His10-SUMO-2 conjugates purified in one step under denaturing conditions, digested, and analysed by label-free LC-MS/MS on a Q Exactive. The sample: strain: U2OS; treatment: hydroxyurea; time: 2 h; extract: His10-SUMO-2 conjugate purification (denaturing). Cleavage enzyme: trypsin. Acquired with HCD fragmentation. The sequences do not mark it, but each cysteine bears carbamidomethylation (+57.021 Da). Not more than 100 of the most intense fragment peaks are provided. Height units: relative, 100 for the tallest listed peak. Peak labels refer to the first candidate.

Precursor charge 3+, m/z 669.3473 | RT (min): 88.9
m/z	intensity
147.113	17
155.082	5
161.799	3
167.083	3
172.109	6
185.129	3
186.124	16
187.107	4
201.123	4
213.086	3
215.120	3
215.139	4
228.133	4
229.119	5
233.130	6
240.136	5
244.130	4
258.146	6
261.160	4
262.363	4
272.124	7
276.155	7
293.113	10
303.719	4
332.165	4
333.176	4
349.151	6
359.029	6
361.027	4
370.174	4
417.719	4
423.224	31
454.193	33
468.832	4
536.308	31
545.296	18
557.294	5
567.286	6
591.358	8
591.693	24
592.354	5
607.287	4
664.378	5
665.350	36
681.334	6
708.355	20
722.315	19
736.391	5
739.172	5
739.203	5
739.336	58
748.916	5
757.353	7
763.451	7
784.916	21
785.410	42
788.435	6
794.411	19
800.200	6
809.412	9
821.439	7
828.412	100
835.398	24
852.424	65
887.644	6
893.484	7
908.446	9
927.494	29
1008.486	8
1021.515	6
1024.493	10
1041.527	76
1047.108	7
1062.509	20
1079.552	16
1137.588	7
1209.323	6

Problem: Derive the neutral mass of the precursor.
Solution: Neutral mass = 3 × (m/z − 1.00728) = 2005.020 Da.

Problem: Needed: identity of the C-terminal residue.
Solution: Lysine, i.e. K.

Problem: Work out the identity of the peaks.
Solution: 147.11 [y1 +K], 276.16 [y2 +E], 423.22 [y3 +F], 536.31 [y4 +L], 665.35 [y5 +E], 333.18 [y5 2+], 828.41 [y6 +Y], 927.49 [y7 +V], 1041.53 [y8 +N], 172.11 [b1 +[Carbamyl]-K], 567.29 [b5], 739.34 [b7 +GD], 370.17 [b7 2+], 852.42 [b8 +L], 1079.55 [b10 +LN], 258.15 [y2-H2O], 1024.49 [y8-NH3], 1137.59 [y9-NH3], 607.29 [b6-NH3], 722.32 [b7-NH3], 835.40 [b8-NH3], 1062.51 [b10-NH3], 201.12 [internal-DL-CO], 228.13 [internal-LN], 229.12 [internal-DL], 261.16 [internal-LF], 293.11 [internal-YE], 454.19 [internal-PPSGD]

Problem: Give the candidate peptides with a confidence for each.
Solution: [Carbamyl]-KNPPSGDLLNVYELFEK [0.99]

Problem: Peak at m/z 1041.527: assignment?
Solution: Peak at m/z 1041.527, assigned y8: the last 8 residues (NVYELFEK), charge 1+.

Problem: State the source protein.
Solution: BEN domain-containing protein 3 (BEND3, Q5T5X7), residues 142 to 158.

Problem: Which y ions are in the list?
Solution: y1, y2, y3, y4, y5, y6, y7 and y8.

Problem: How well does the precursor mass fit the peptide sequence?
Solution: m/z calculated: 669.3458. Resulting error: +2.2 ppm.